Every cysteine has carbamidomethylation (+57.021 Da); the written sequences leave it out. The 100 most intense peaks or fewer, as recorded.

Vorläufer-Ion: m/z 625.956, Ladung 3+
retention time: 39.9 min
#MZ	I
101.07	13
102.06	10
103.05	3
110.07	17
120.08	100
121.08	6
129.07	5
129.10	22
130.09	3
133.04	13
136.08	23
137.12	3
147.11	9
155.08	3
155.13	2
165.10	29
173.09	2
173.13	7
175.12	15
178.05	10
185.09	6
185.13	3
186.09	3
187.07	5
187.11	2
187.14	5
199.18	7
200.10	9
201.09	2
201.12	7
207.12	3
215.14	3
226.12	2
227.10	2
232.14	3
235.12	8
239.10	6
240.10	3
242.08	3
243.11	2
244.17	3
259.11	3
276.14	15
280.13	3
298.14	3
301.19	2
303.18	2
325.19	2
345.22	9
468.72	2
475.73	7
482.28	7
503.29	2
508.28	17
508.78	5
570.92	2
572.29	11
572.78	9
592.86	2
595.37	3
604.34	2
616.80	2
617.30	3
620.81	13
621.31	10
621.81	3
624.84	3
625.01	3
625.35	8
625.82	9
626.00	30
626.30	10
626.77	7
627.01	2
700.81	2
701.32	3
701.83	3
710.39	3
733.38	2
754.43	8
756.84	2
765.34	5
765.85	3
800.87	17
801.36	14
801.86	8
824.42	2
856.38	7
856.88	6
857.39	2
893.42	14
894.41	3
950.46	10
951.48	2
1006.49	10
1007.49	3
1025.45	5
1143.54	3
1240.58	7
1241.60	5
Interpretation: FQAECPHLCETSLAGR - 0.99
Modified residues: only the fixed ones | Matched intensity: 47% | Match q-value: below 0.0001 | Protein: Dual specificity protein phosphatase 9 (DUSP9, Q99956) | Neutral mass: 1874.846 Da | Order not fixed by the main ion series: F1-Q2, S12-L13
Fragment matches:
175.12 → y1
232.14 → y2
303.18 → y3
503.29 → y5
604.34 → y6
733.38 → y7
893.42 → y8
1006.49 → y9
1143.54 → y10
572.29 → y10^2
620.81 → y11^2
700.81 → y12^2
765.34 → y13^2
800.87 → y14^2
276.14 → b2
756.84 → y13-17^2
856.38 → y15-17^2
259.11 → b2-17
101.07 → immonium Q
102.06 → immonium E
110.07 → immonium H
120.08 → immonium F
133.04 → immonium C(cam)
121.08 → immonium F isotope
572.78 → y10^2 isotope
621.31 → y11^2 isotope
621.81 → y11^2 2nd isotope
701.32 → y12^2 isotope
701.83 → y12^2 2nd isotope
765.85 → y13^2 isotope
801.36 → y14^2 isotope
801.86 → y14^2 2nd isotope
856.88 → y15-17^2 isotope
1007.49 → y9 isotope

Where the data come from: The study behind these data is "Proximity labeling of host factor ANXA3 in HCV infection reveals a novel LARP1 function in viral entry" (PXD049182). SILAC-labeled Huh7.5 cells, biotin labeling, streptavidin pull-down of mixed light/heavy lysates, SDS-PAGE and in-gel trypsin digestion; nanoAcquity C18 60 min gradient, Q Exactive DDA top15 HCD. Sample conditions: organism: Homo sapiens; hepatitis C virus; strain: Huh7.5; material: cell lysate streptavidin pull-down; extract: biotinylated proteins, streptavidin enrichment, in-gel trypsin digest. Protease used: trypsin. MS2 spectra: HCD, acquired on Q Exactive.